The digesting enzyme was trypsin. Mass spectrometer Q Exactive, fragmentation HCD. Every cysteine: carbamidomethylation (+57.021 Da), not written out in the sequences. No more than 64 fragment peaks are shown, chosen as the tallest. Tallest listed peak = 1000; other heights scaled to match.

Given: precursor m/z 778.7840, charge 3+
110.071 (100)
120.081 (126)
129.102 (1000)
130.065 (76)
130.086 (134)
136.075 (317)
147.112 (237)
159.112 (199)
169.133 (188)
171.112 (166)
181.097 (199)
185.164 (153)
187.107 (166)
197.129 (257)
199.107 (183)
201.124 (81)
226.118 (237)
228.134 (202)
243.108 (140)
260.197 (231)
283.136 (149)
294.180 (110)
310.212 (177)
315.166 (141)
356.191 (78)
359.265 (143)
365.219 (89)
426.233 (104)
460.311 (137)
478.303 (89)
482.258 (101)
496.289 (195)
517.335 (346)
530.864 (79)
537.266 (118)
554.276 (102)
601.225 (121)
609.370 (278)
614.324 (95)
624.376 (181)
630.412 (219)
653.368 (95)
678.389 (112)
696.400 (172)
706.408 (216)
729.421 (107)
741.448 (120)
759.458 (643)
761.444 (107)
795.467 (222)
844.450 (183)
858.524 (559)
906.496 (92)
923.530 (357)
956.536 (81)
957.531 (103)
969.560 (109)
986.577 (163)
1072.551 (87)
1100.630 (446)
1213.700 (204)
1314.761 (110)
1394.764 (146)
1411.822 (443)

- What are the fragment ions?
  147.112 is y(1) +K; 260.197 is y(2) +L; 359.265 is y(3) +V; 460.311 is y(4) +T; 517.335 is y(5) +G; 630.412 is y(6) +L; 759.458 is y(7) +E; 858.524 is y(8) +V; 986.577 is y(9) +Q; 1100.630 is y(10) +N; 1213.700 is y(11) +L; 1314.761 is y(12) +T; 1411.822 is y(13) +P; 706.408 is y(13)^2; 969.560 is y(18)^2; 496.289 is b(5); 609.370 is b(6) +I; 696.400 is b(7) +S; 795.467 is b(8) +V; 923.530 is b(9) +Q; 129.102 is y(1)-H2O; 130.086 is y(1)-NH3; 741.448 is y(7)-H2O; 1394.764 is y(13)-NH3; 761.444 is y(14)-H2O^2; 283.136 is b(3)-NH3; 678.389 is b(7)-H2O; 906.496 is b(9)-NH3; 844.450 is b(16)-NH3^2; 159.112 is int. SV-CO; 169.133 is int. PV-CO; 171.112 is int. LG; 181.097 is int. PT-H2O; 187.107 is int. SV; 197.129 is int. PV; 199.107 is int. PT; 201.124 is int. IS; 226.118 is int. QP; 228.134 is int. VQ; 243.108 is int. NQ; 310.212 is int. PVI; 315.166 is int. SVQ; 356.191 is int. LNQ; 426.233 is int. VQPT

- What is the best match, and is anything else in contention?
  GNKPVISVQPTLNQVELGTVLK [confident]

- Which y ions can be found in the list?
  y1, y2, y3, y4, y5, y6, y7, y8, y9, y10, y11, y12, y13 and y18.